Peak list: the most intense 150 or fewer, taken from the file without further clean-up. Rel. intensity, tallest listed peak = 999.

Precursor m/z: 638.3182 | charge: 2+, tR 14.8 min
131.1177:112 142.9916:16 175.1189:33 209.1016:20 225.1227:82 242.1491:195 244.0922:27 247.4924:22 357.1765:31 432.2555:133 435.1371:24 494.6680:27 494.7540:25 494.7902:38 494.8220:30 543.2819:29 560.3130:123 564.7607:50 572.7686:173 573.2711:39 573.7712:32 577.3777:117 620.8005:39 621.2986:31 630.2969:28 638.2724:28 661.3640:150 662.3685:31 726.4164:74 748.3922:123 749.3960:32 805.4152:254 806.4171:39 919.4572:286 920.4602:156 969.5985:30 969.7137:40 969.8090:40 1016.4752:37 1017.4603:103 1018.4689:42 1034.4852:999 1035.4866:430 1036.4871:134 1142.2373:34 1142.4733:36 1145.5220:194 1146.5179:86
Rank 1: LQDNGSTQGSLR
How sure: 99%
Also possible: none close
Mods: none; Monoisotopic mass: 1274.6215 Da; Error: +0.3 ppm; Backbone bonds with an ion: 8 of 11; Measured neutral mass: 1274.622 Da; Order not shown by the fragments: L1-Q2, G9-L11
Assigned peaks: y1 +R = 175.1189 | y4 +GSL = 432.2555 | y5 +Q = 560.3130 | y6 +T = 661.3640 | y7 +S = 748.3922 | y8 +G = 805.4152 | y9 +N = 919.4572 | y10 +D = 1034.4852 | b2 +LQ = 242.1491 | b3 +D = 357.1765 | y5-NH3 = 543.2819 | y10-H2O = 1016.4752 | y10-NH3 = 1017.4603 | y11-NH3 = 1145.5220 | y11-H2O^2+ = 572.7686 | b2-NH3 = 225.1227 | internal-QD = 244.0922 | y11-H2O^2+ isotope = 573.2711 | y11-H2O^2+ 2nd isotope = 573.7712 | y6 isotope = 662.3685 | y7 isotope = 749.3960 | y8 isotope = 806.4171 | y9 isotope = 920.4602 | y10-NH3 isotope = 1018.4689 | y10 isotope = 1035.4866 | y10 2nd isotope = 1036.4871 | y11-NH3 isotope = 1146.5179

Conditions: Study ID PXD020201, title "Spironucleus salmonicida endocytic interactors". Sampled organism(s): Spironucleus salmonicida. Recorded for this sample: extract: native anti-HA co-immunoprecipitation eluate. The protease used was trypsin. Recorded on Orbitrap Fusion Lumos.